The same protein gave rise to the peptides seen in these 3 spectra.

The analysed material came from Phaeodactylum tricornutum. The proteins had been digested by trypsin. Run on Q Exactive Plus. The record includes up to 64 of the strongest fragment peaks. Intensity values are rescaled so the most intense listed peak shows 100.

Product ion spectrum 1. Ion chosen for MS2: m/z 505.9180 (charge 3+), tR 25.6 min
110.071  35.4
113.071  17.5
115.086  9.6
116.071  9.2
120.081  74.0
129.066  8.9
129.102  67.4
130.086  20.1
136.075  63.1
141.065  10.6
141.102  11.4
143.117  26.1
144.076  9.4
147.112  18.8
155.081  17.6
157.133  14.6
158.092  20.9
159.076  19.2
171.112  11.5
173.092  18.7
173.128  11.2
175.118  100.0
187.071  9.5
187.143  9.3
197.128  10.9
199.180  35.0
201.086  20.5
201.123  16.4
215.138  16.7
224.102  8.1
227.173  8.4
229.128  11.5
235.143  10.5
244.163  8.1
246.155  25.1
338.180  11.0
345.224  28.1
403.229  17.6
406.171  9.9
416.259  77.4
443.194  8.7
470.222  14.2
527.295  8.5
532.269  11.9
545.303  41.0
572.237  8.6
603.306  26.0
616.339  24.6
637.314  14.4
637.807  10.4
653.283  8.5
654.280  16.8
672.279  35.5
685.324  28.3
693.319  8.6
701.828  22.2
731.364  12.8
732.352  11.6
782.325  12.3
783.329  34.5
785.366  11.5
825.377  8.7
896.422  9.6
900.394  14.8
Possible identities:
1. IENRGDVEAELDR: 0.99
Marked peaks: y1 = 175.118 | y3 = 403.229 | y4 = 532.269 | y5 = 603.306 | y6 = 732.352 | y11++ = 637.314 | y12++ = 701.828 | b6 = 685.324 | y1-NH3 = 158.092 | y12-NH3++ = 693.319 | b8-NH3 = 896.422 | a2 = 215.138

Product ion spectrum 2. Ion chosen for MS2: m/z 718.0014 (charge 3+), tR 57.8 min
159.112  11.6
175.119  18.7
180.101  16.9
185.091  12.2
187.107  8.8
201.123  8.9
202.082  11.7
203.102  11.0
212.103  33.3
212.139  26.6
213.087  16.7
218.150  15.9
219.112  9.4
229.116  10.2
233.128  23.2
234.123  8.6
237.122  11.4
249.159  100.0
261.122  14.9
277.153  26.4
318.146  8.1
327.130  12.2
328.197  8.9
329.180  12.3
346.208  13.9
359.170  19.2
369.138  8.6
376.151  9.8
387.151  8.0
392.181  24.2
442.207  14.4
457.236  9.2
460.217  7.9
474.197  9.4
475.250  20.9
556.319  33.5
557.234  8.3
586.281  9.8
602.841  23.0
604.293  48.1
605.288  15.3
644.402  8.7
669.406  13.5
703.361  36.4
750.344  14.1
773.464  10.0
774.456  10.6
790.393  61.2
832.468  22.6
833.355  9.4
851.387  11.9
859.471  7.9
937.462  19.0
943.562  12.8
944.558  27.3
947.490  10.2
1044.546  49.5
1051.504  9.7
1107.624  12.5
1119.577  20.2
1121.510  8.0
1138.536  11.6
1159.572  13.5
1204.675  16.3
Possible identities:
1. YIDPNFTYSNFSVEEQAK: 0.99
Marked peaks: y2 = 218.150 | y3 = 346.208 | y4 = 475.250 | y5 = 604.293 | y6 = 703.361 | y7 = 790.393 | y8 = 937.462 | y9 = 1051.504 | y10 = 1138.536 | b2 = 277.153 | b3 = 392.181 | b6 = 750.344 | b7 = 851.387 | y2-NH3 = 201.123 | y3-H2O = 328.197 | y3-NH3 = 329.180 | y4-H2O = 457.236 | y5-H2O = 586.281 | y10-NH3 = 1121.510 | a2 = 249.159 | SV-CO internal = 159.112 | DP-CO internal = 185.091 | SV internal = 187.107 | SN internal = 202.082 | PN internal = 212.103 | DP internal = 213.087 | ID internal = 229.116 | DPN internal = 327.130 | PNF internal = 359.170 | EEQ-H2O internal = 369.138 | EEQ internal = 387.151 | PNFT internal = 460.217 | DPNF internal = 474.197

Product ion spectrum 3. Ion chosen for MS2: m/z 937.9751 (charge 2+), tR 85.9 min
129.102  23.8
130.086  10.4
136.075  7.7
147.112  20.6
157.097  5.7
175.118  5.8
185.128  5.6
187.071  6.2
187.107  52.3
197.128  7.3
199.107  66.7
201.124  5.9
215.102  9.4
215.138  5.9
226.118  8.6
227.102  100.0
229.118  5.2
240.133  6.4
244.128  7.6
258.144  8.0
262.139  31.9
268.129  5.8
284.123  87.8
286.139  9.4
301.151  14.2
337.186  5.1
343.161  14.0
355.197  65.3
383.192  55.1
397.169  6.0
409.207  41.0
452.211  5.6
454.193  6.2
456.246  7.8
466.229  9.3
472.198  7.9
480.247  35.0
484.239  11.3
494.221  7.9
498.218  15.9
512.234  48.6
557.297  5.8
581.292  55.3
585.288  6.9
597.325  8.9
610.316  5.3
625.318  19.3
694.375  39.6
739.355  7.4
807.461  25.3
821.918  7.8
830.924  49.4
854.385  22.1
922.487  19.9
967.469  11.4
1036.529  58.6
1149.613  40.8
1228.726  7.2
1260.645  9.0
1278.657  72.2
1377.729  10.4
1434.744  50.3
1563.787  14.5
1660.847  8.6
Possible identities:
1. DVPEGVEINDILTAFDK: 0.99
Marked peaks: y1 = 147.112 | y2 = 262.139 | y3 = 409.207 | y4 = 480.247 | y5 = 581.292 | y6 = 694.375 | y7 = 807.461 | y8 = 922.487 | y9 = 1036.529 | y10 = 1149.613 | y11 = 1278.657 | y12 = 1377.729 | y13 = 1434.744 | y14 = 1563.787 | y15 = 1660.847 | y15++ = 830.924 | b2 = 215.102 | b5 = 498.218 | y1-H2O = 129.102 | y1-NH3 = 130.086 | y2-H2O = 244.128 | y11-H2O = 1260.645 | y15-H2O++ = 821.918 | a2 = 187.107 | GV internal = 157.097 | EG internal = 187.071 | VP internal = 197.128 | PE-CO internal = 199.107 | VE-CO internal = 201.124 | LT internal = 215.138 | PE internal = 227.102 | VE internal = 229.118 | EGV-H2O internal = 268.129 | PEG internal = 284.123 | EGV internal = 286.139 | IND internal = 343.161 | VPEG internal = 383.192 | VEIN internal = 456.246 | PEGVE internal = 512.234 | PEGVEI internal = 625.318

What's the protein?
RmlD-like substrate binding domain-containing protein (PHATRDRAFT_23281, B7GAV2).

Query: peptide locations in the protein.
IENRGDVEAELDR (36-48), YIDPNFTYSNFSVEEQAK (228-245), DVPEGVEINDILTAFDK (264-280).

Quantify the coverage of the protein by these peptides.
The peptides cover 48 of the 319 residues, i.e. 15%.